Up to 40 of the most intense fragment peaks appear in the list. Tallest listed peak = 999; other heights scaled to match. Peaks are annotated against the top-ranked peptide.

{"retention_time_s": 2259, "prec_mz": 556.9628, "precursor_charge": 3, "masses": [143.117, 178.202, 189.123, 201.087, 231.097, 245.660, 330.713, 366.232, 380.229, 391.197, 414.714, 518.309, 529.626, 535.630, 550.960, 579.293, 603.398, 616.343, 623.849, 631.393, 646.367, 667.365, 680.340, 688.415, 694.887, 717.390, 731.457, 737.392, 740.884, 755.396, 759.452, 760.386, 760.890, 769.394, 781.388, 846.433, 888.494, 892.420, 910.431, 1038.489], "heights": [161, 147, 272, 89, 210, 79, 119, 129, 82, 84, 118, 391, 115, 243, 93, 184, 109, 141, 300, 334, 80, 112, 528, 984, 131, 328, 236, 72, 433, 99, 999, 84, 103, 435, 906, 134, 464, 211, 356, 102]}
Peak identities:
189.12	y2
579.29	y5
680.34	y6
781.39	y7
391.20	y7^2
910.43	y8
1038.49	y10
518.31	b4
631.39	b5
688.42	b6
759.45	b7
380.23	b7^2
888.49	b8
623.85	b11^2
667.37	b12^2
740.88	b13^2
769.39	b14^2
616.34	y6-CH4SO
717.39	y7-CH4SO
846.43	y8-CH4SO
892.42	y8-H2O
760.39	b14-H2O^2
603.40	a5
731.46	a7
535.63	p-CH4SO^3
550.96	p-H2O^3
201.09	internal AE
231.10	internal ET
760.89	b14-H2O^2+i
Peptide candidates:
* VRVYLGAETTRSM(+15.99)GL: 0.99
Monoisotopic mass: 1667.8665 Da
Share of listed intensity explained: 88%
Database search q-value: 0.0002
Species: Physcomitrium patens
Residues the ladder does not order: V1-Y4

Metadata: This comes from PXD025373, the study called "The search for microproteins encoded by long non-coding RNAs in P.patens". The specimen is from Physcomitrium patens. Peptidomic mass spectrometry of the moss Physcomitrella patens was used to validate translation of small open reading frames predicted in long non-coding RNAs. Experimental condition: material: gametophore; extract: endogenous peptides. Enzyme field: none; sample not digested. Peptides were fragmented with HCD and the spectra were recorded on Q Exactive HF.